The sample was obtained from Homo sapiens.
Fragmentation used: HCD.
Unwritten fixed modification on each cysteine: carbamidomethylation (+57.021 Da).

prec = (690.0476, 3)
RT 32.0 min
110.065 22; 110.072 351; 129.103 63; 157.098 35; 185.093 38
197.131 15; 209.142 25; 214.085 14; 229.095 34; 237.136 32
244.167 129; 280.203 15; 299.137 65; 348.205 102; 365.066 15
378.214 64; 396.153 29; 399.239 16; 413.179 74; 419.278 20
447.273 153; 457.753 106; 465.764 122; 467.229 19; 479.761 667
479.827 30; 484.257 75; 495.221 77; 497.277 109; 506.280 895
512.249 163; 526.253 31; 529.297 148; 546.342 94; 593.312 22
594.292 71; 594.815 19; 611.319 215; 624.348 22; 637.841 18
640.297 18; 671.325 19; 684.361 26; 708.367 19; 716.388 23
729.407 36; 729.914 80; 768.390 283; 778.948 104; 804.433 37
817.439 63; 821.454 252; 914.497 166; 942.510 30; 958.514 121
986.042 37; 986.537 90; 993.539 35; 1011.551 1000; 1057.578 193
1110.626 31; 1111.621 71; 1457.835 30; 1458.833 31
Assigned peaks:
  244.167 y2+ +PK
  716.388 y6+
  817.439 y7+ +T
  914.497 y8+ +P
  457.753 y8++
  1011.551 y9+ +P
  506.280 y9++
  1110.626 y10+ +V
  624.348 y11++ +H
  1457.835 y13+ +PI
  729.407 y13++
  778.948 y14++ +V
  942.510 y17++ +NNV
  986.042 y18++ +S
  185.093 b2+ +PS
  299.137 b3+ +N
  413.179 b4+ +N
  512.249 b5+ +V
  611.319 b6+ +V
  708.367 b7+ +P
  821.454 b8+ +I
  958.514 b9+ +H
  479.761 b9++
  1057.578 b10+ +V
  529.297 b10++
  129.103 y1-H2O+
  993.539 y9-H2O+
  497.277 y9-H2O++
  396.153 b4-NH3+
  495.221 b5-NH3+
  593.312 b6-H2O+
  594.292 b6-NH3+
  804.433 b8-NH3+
  157.098 a2+
  484.257 a5+
  684.361 precursor-NH3+++
  197.131 internal VP
  209.142 internal HV-CO
  229.095 internal NN
  237.136 internal HV
  348.205 internal PIH
  447.273 internal VPIH
  526.253 internal PPTTE
  640.297 internal PPTTEN
  110.072 immonium H
  1458.833 y13+ 13C
Proposed peptide: PSNNVVPIHVPPTTENKPK
Reliability: 99%
Competing matches: -
Calculated monoisotopic mass: 2067.1113 Da
Cleavages seen: 14 of 18
Source protein: Ras-related protein Rab-11A (RAB11A, P62491)
Species: Homo sapiens
Residues whose order the peaks leave open: T14-K17, P18-K19